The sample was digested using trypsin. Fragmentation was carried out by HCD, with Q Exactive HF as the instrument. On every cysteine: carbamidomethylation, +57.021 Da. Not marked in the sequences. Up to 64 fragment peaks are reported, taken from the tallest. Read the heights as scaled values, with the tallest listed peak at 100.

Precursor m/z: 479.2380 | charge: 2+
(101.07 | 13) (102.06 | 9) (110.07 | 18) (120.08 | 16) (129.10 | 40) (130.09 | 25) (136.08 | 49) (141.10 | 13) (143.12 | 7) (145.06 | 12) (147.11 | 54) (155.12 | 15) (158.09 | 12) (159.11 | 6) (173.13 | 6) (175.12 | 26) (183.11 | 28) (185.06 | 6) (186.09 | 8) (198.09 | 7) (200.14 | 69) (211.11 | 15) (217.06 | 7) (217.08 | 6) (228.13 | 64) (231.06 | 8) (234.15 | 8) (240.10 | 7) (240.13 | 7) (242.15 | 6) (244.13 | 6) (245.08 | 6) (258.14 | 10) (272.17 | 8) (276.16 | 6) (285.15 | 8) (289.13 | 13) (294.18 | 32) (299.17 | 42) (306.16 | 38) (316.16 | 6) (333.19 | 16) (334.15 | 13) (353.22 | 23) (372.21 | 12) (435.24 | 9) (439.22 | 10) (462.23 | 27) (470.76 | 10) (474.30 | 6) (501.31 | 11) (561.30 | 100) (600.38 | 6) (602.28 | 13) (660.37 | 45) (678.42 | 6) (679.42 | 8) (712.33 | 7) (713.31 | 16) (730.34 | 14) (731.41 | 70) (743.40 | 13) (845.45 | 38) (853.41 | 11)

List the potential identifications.
- NIQYYEK (confidence 0.99)

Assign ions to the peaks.
  200.14 a2+
  228.13 b2+
  147.11 y1+
  136.08 imm Y
  129.10 y1-H2O+
  130.09 y1-NH3+
  713.31 y5-NH3+
  211.11 b2-NH3+
  730.34 y5+
  101.07 imm Q
  602.28 y4+
  439.22 y3+
  258.14 y2-H2O+
  102.06 imm E
  712.33 y5-H2O+
  276.16 y2+

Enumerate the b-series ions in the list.
b2.

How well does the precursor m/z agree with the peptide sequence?
By calculation the m/z is 479.2374, which means an error of +1.1 ppm.

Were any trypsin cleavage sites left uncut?
Missed cleavages: none.

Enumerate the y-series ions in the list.
y1, y2, y3, y4 and y5.